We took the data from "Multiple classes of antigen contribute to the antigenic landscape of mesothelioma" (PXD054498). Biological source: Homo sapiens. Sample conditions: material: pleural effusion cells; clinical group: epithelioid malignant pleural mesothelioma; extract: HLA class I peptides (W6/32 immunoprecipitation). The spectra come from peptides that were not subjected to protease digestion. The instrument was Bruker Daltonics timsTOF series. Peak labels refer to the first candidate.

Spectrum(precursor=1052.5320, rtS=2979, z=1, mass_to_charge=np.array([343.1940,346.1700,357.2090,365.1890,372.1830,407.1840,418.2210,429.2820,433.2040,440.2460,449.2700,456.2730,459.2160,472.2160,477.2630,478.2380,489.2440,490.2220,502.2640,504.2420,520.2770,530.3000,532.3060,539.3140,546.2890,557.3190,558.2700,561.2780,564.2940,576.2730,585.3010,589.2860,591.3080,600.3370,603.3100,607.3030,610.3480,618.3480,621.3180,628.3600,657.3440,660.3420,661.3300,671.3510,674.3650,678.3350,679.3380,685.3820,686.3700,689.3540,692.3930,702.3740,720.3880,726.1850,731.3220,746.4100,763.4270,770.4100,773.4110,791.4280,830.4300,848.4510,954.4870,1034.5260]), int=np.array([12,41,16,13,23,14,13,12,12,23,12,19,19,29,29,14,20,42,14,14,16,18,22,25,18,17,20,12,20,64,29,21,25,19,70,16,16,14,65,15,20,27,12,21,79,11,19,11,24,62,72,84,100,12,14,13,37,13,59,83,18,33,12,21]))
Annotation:
m/z 489.2440: y(5)
m/z 576.2730: y(6) +S
m/z 689.3540: y(7) +L
m/z 477.2630: b(4)
m/z 564.2940: b(5) +S
m/z 621.3180: b(6) +G
m/z 720.3880: b(7) +V
m/z 791.4280: b(8) +A
m/z 848.4510: b(9) +G
m/z 558.2700: y(6)-H2O
m/z 671.3510: y(7)-H2O
m/z 770.4100: y(8)-H2O
m/z 546.2890: b(5)-H2O
m/z 603.3100: b(6)-H2O
m/z 702.3740: b(7)-H2O
m/z 773.4110: b(8)-H2O
m/z 830.4300: b(9)-H2O
m/z 449.2700: a(4)
m/z 692.3930: a(7)
m/z 763.4270: a(8)
m/z 1034.5260: precursor-H2O
m/z 357.2090: VLSG internal
Likeliest peptide: YTVLSGVAGW, very high
Precursor mass error: -8.7 ppm
Explained intensity: 53%
Protein match: Progestin and adipoQ receptor family member 4 (PAQR4, Q8N4S7)
Position in protein: 153-162
Observed mass: 1051.525 Da